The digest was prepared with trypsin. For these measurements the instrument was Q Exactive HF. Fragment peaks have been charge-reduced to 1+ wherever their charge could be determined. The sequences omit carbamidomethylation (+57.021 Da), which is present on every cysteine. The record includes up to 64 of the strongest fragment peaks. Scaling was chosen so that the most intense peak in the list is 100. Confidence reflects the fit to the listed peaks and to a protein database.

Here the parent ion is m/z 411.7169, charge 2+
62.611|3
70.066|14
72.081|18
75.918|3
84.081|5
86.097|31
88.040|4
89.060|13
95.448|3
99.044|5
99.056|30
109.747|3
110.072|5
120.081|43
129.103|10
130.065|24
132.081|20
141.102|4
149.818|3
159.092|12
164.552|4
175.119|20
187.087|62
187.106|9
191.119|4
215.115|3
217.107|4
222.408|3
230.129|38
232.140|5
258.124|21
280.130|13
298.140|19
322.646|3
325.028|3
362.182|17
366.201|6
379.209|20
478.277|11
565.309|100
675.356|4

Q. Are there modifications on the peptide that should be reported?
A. No, none.

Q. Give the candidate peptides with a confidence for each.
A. AWSVFGR, 0.99

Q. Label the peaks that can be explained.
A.
* 175.119 = y1
* 232.140 = y2
* 379.209 = y3
* 478.277 = y4
* 565.309 = y5
* 258.124 = b2
* 215.115 = y2-NH3
* 362.182 = y3-NH3
* 230.129 = a2
* 187.106 = int(SV)
* 72.081 = V immonium
* 120.081 = F immonium
* 159.092 = W immonium

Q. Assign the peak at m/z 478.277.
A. The ion y4 gives the peak at m/z 478.277; it corresponds to the last 4 residues (VFGR), charge 1+.

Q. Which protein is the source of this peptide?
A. Class II aldolase/adducin N-terminal domain-containing protein (BJF96_g6823, A0AA44WFK1), residues 163 to 169; number of other genes with the same peptide: 1.